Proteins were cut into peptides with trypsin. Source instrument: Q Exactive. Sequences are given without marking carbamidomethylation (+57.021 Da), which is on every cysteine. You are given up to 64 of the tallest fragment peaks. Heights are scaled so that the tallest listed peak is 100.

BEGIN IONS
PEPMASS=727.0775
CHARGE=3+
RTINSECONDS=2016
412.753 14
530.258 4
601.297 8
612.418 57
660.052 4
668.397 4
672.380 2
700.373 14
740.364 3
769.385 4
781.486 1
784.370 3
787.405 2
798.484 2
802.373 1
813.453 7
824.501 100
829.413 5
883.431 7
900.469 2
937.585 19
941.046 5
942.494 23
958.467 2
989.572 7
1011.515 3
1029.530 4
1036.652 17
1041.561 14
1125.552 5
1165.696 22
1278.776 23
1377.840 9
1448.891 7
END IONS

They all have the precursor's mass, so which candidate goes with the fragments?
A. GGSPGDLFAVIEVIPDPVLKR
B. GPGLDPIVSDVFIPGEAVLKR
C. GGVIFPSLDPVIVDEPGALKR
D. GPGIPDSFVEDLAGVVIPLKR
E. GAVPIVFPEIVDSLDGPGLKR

Choice A (GGSPGDLFAVIEVIPDPVLKR). Number of matched b and y ions: 13 for A, 1 for B, 0 for C, 0 for D and 0 for E.

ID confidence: 99%
Assignments: 612.418 [y5], 824.501 [y7], 412.753 [y7++], 937.585 [y8], 1036.652 [y9], 1165.696 [y10], 1278.776 [y11], 1377.840 [y12], 1448.891 [y13], 798.484 [y14++], 941.046 [y17++], 989.572 [y18++], 660.052 [y18+++], 802.373 [b9], 784.370 [b9-H2O], 883.431 [b10-H2O], 1125.552 [b12-H2O], 530.258 [PGDLF internal], 601.297 [PGDLFA internal]